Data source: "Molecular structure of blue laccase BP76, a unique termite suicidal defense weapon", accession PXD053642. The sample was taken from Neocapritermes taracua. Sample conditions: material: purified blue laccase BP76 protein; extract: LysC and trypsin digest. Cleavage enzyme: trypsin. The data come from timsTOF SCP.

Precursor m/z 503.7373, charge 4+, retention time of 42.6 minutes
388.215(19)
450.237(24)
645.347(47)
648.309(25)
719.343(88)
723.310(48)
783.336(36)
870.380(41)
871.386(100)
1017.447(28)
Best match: HLHGYDFFVIAM[Oxidation]DQFR
Probability: 0.90
Close rivals: none in contention
Mods: oxidation on M12 | Chemical formula: C94H130N24O24S | Theoretical neutral mass: 2010.9411 Da | Intensity explained: 58% | Specificity: one end was not made by the enzyme | Order not shown by the fragments: H1-D6, V9-I10, A11-D13, Q14-R16
Explained peaks:
- y3, 450.24
- y6, 783.34
- b6, 723.31
- b7, 870.38
- b8, 1017.45
- y6-CH4SO, 719.34